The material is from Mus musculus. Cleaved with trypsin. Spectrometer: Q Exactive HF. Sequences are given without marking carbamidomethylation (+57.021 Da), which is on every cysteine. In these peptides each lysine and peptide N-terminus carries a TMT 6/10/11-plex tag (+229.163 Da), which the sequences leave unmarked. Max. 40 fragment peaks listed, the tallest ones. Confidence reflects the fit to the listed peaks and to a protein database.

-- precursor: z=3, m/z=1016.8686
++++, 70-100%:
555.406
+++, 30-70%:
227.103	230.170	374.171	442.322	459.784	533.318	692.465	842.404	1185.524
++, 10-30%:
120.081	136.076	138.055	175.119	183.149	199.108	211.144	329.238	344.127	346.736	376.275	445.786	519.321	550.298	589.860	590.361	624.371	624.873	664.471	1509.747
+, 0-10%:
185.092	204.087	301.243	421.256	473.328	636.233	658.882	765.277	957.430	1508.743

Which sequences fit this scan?
VILHPEFLSSTSPLLPMDYEEFVR
Probability: 99%

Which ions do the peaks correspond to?
175.119 y1 | 421.256 y3 | 550.298 y4 | 842.404 y6 | 957.430 y7 | 1185.524 y9 | 1508.743 y12 | 329.238 b1 | 442.322 b2 | 555.406 b3 | 692.465 b4 | 346.736 b4^2 | 459.784 b6^2 | 533.318 b7^2 | 589.860 b8^2 | 624.371 b9-H2O^2 | 301.243 a1 | 664.471 a4 | 183.149 internal PL-CO | 185.092 internal SP | 199.108 internal PE-CO | 211.144 internal PL | 227.103 internal PE | 344.127 internal PMD | 374.171 internal PEF | 636.233 internal PMDYE | 765.277 internal PMDYEE | 120.081 imm(F) | 136.076 imm(Y) | 230.170 intact tag | 590.361 b8^2 13C | 624.873 b9-H2O^2 13C | 1509.747 y12 13C

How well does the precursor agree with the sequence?
Calculation gives m/z 1016.8700, hence an error of -1.3 ppm.

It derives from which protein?
Glycogen [starch] synthase, liver (Gys2, Q8VCB3), residues 475 to 498.